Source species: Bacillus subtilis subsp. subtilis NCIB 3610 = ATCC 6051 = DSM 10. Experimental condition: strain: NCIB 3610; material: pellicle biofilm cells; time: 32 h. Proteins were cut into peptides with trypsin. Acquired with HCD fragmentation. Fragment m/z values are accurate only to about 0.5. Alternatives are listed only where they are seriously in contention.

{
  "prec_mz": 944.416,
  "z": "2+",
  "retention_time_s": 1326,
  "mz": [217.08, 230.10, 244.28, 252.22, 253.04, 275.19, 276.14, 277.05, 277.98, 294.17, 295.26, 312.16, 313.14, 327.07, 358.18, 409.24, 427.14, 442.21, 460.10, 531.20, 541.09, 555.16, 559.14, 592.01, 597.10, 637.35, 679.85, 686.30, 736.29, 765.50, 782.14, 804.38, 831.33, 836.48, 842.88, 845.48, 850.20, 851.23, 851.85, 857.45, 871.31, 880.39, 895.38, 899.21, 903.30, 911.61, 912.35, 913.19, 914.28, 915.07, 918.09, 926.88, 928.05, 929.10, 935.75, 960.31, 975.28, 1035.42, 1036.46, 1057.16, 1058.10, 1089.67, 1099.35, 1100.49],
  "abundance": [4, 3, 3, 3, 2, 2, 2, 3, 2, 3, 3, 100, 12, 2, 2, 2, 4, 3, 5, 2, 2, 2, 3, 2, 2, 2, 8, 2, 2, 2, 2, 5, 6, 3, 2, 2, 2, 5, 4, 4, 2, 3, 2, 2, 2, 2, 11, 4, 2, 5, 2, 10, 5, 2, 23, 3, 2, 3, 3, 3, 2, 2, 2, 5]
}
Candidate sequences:
1) GEGNGDRIEEFQEDHR | confident, 99%
Mods: none | Monoisotopic mass: 1886.8143 Da | Source protein: Uncharacterized protein YhfF (yhfF, O07604) | Protein positions: 90-105 | Observed mass: 1886.817 Da
Annotated peaks: y2 = 312.16, y10²⁺ = 679.85, y6 = 831.33, y3 = 427.14, y7 = 960.31, y2-H2O = 294.17